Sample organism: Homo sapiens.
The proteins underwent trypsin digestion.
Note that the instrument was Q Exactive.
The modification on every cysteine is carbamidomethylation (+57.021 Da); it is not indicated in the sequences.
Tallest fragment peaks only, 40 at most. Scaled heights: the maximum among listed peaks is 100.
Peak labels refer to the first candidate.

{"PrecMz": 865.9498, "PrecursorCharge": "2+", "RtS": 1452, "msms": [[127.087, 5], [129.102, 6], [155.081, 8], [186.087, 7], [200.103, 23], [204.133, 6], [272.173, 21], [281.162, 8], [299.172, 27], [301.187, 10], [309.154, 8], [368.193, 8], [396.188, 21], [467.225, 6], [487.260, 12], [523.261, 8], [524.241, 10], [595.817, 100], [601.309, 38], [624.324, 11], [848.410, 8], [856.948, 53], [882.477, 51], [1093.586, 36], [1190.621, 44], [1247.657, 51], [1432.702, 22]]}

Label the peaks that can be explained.
127.087 is int(GP-CO), 155.081 is int(GP), 186.087 is int(GGA), 200.103 is b2, 272.173 is y2, 281.162 is b3-H2O, 299.172 is b3, 309.154 is int(PPN), 396.188 is b5-NH3, 467.225 is b6-NH3, 487.260 is y5, 523.261 is b7-H2O, 524.241 is b7-NH3, 595.817 is y12²⁺, 601.309 is y6, 624.324 is y13²⁺, 856.948 is precursor-H2O²⁺, 882.477 is y9, 1093.586 is y11, 1190.621 is y12, 1247.657 is y13, 1432.702 is y16

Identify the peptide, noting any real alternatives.
  QAVGGAGPPNPAINGSAPR: 99%

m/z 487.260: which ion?
m/z 487.260 corresponds to y5, i.e. the last 5 residues (GSAPR), charge 1+.

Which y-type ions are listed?
y2, y5, y6, y9, y11, y12, y13 and y16.